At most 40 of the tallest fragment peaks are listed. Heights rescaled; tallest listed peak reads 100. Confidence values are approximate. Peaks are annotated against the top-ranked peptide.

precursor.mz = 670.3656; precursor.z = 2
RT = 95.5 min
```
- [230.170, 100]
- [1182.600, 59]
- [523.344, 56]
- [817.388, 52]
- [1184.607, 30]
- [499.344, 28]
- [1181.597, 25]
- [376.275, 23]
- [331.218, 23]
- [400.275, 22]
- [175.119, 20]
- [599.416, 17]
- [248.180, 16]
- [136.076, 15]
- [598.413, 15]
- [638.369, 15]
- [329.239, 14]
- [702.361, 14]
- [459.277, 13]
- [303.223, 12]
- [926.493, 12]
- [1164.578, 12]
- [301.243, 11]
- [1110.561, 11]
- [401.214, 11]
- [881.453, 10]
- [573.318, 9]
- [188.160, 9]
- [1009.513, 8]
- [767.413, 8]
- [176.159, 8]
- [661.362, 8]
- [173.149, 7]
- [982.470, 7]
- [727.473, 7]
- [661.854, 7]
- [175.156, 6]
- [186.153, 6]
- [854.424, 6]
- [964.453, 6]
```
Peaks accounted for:
376.275,y(1)+
523.344,y(2)+
638.369,y(3)+
767.413,y(4)+
881.453,y(5)+
1009.513,y(6)+
331.218,b(1)+
459.277,b(2)+
573.318,b(3)+
702.361,b(4)+
817.388,b(5)+
964.453,b(6)+
303.223,a(1)+
661.362,parent-H2O++
661.854,parent-NH3++
230.170,whole tag
First choice: (tmt)-TQNEDFK(tmt)
Reliability: 0.99
Competing matches: none
Mods: a TMT 6/10/11-plex tag on the N-terminus and a TMT 6/10/11-plex tag on K7
Theoretical neutral mass: 1338.7185 Da
Precursor error: -1.4 ppm
Bonds covered: 6 of 6
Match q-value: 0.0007
Taxon: Homo sapiens
Observed mass: 1338.717 Da

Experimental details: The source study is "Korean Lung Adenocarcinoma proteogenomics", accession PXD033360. The material is from Homo sapiens. Protease: trypsin. Acquired on Q Exactive with HCD.